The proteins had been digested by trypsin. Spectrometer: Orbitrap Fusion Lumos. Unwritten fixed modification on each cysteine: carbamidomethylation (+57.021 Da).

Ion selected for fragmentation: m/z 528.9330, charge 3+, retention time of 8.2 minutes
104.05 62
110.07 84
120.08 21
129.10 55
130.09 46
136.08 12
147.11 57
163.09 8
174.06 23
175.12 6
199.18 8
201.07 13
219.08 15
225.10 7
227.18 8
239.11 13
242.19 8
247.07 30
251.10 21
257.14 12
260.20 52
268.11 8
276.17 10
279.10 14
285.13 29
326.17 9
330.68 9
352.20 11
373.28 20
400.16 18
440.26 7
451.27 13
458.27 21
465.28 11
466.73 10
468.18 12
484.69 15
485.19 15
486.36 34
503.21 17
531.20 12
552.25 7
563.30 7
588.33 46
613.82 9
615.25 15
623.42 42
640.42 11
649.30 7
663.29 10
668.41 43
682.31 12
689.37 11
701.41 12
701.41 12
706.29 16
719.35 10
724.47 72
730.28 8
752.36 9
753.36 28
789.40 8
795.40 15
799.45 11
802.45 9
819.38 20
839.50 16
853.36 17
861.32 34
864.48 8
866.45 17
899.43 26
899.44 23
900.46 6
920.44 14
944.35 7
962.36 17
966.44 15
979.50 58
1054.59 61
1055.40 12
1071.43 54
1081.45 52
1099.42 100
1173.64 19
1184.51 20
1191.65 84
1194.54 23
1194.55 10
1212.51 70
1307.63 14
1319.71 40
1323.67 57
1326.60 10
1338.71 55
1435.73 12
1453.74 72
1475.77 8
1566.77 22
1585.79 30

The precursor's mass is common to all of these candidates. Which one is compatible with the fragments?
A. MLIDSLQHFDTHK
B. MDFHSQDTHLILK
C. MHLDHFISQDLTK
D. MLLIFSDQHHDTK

MDFHSQDTHLILK, choice B.

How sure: 0.99
Explained peaks: y1 147.11, y2 260.20, y3 373.28, y4 486.36, y5 623.42, y6 724.47, y7 839.50, y9 1054.59, y10 1191.65, y11 1338.71, y12 1453.74, b2 247.07, b4 531.20, b7 861.32, b8 962.36, b9 1099.42, b10 1212.51, b11^2 663.29, y1-18 129.10, y1-17 130.09, y2-18 242.19, y10-18 1173.64, y12-18 1435.73, b8-18 944.35, a2 219.08, a4 503.21, a9 1071.43, a10 1184.51, internal LI-28 199.18, internal HS 225.10, internal LI 227.18, internal TH 239.11, internal FH-28 257.14, internal FH 285.13, internal THL 352.20, internal DFH 400.16, internal THLI 465.28, internal HSQD 468.18, imm M 104.05, imm H 110.07, imm F 120.08